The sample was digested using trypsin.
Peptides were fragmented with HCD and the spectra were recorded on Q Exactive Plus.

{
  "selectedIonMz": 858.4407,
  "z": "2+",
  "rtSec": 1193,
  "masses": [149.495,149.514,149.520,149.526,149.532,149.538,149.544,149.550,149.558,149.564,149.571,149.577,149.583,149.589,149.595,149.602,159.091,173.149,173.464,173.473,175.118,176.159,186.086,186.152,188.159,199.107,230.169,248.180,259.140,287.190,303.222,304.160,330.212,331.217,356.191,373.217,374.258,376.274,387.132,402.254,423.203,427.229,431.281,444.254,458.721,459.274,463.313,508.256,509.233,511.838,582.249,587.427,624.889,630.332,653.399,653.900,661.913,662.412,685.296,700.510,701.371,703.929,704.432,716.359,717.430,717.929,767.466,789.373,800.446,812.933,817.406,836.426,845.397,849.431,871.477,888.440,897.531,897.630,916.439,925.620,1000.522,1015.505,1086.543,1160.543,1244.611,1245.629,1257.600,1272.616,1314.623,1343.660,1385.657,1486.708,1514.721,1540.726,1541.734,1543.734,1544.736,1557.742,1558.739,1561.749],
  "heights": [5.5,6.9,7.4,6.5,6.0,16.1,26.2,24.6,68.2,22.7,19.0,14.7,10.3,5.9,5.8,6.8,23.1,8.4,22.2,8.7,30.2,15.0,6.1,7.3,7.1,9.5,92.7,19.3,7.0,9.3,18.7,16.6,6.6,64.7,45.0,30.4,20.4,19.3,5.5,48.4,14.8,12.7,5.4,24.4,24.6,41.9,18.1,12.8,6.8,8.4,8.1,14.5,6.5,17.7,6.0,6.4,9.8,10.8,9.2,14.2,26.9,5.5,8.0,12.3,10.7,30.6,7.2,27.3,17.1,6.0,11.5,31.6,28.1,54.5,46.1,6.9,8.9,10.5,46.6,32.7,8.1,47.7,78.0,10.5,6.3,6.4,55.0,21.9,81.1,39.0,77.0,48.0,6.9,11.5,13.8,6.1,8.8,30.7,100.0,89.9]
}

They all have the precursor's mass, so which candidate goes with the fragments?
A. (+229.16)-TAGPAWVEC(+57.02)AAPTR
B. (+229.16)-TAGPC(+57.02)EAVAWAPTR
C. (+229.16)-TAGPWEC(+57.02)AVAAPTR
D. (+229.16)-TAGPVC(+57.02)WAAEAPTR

The answer is B.

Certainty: very strong, 99%
Marked peaks: imm W (159.091), y1 (175.118), internal PT (199.107), cleaved tag (230.169), y2-NH3 (259.140), a1 (303.222), b1 (331.217), y3-NH3 (356.191), y3 (373.217), a2 (374.258), internal PC(+57.02)E (387.132), b2 (402.254), y4-NH3 (427.229), a3 (431.281), y4 (444.254), b3 (459.274), y5 (630.332), y6 (701.371), b5 (716.359), y7 (800.446), a6 (817.406), b6 (845.397), precursor-H2O(2+) (849.431), y8 (871.477), a7 (888.440), b7 (916.439), y9 (1000.522), b8 (1015.505), b9 (1086.543), y10 (1160.543), y11 (1257.600), b10 (1272.616), y12 (1314.623), b11 (1343.660), y13 (1385.657)